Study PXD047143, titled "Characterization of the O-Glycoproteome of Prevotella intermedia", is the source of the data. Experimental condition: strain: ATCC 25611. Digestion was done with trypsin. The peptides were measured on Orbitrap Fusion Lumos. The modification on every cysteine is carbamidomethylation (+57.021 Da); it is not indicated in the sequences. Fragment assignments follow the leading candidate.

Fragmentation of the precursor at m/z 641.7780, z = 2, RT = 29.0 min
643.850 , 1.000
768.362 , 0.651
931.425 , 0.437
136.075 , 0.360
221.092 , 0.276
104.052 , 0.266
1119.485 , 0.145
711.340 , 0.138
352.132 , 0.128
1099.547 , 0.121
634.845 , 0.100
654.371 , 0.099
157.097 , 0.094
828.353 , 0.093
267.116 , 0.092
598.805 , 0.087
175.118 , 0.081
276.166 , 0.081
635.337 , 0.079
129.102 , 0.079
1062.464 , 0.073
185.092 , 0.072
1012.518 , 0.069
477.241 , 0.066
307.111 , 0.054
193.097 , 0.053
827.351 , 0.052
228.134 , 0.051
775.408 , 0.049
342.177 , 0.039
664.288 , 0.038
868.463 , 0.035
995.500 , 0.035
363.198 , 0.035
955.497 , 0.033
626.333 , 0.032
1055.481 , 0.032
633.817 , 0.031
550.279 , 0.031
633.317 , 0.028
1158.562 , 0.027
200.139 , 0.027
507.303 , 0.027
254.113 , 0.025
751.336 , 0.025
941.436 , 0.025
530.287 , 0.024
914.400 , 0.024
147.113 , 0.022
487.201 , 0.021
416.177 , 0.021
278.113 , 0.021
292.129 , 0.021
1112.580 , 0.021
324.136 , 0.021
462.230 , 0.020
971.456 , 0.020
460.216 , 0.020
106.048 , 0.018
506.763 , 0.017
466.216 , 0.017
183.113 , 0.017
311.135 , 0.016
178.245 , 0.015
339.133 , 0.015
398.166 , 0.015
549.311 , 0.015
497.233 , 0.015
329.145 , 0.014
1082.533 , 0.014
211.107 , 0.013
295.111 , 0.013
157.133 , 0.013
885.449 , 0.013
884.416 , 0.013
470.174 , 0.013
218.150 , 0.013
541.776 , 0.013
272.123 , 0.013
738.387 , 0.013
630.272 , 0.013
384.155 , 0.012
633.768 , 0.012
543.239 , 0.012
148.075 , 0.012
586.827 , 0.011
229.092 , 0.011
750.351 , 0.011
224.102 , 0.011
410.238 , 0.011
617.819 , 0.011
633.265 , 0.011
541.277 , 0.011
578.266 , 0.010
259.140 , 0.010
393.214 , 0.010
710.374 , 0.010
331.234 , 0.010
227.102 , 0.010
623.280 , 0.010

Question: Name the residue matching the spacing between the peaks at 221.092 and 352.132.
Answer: They sit 131.040 apart, and that matches methionine (M) (residue mass 131.040).

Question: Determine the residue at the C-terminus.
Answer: R, arginine.

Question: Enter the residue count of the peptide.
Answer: 11 residues long.

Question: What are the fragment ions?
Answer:
* 175.118 = y1 +R
* 276.166 = y2 +T
* 363.198 = y3 +S
* 477.241 = y4 +N
* 711.340 = y6 +AY
* 768.362 = y7 +G
* 931.425 = y8 +Y
* 466.216 = y8++
* 1062.464 = y9 +M
* 1119.485 = y10 +G
* 221.092 = b2 +YG
* 352.132 = b3 +M
* 259.140 = y2-NH3
* 460.216 = y4-NH3
* 623.280 = y5-NH3
* 750.351 = y7-H2O
* 751.336 = y7-NH3
* 914.400 = y8-NH3
* 193.097 = a2
* 324.136 = a3
* 633.265 = precursor-NH3++
* 267.116 = int MY-CO
* 278.113 = int YN
* 292.129 = int YGA
* 295.111 = int MY
* 104.052 = Imm-M
* 136.075 = Imm-Y
* 633.768 = precursor-NH3++ isotope

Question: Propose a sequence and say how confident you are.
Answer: YGMYGAYNSTR
Conf.: 99%
Alternatives: nothing close
Likely also present: LNNLYSDADTR, 2+, precursor 641.31. Ions: b2 228.134, b3 342.177, y4 462.230, y6 664.288, y7 827.351